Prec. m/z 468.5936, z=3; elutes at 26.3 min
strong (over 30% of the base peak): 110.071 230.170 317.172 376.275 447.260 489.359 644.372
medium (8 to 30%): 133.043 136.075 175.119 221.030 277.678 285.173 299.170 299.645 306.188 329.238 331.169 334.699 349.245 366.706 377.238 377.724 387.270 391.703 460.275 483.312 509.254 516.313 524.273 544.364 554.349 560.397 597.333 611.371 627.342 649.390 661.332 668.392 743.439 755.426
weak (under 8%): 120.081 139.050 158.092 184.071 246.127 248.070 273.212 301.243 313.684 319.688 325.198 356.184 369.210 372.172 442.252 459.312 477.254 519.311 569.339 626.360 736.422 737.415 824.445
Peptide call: [TMT6plex]-FM[Oxidation]HVQELVR 99%
PTMs: a TMT 6/10/11-plex tag on the N-terminus and oxidation on M2
Formula: C60[13C]4H103N16[15N]O16S
Monoisotopic mass: 1402.7594 Da
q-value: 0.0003
From protein: UDP-N-acetylglucosamine 1-carboxyvinyltransferase (murA, A0ABX6NIE7)
Residues: 334-342
Organism: Oceanidesulfovibrio marinus
Peaks accounted for:
immonium H: 110.071
y(5): 644.372
parent-CH4SO+++: 447.260
whole tag: 230.170
b(3)-CH4SO: 597.333
y(1): 175.119
b(2)-CH4SO: 460.275
y(4): 516.313
b(3)++: 331.169
b(2): 524.273
b(3): 661.332
y(6): 743.439
y(5)-NH3: 627.342
a(1): 349.245
y(3): 387.270
b(6)++: 509.254
b(1): 377.238
y(5)-H2O: 626.360
y(1)-NH3: 158.092
y(5)-H2O++: 313.684
immonium F: 120.081

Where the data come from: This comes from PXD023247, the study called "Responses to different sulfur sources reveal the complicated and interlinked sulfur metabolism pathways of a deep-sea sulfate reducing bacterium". Derived from Oceanidesulfovibrio marinus. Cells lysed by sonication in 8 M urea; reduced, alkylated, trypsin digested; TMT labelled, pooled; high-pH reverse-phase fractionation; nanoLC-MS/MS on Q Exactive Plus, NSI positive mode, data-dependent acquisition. Conditions of this sample: run type: fraction series; strain: CS1; material: cells. The protease used was trypsin. Fragmentation by HCD; spectra measured on Q Exactive Plus.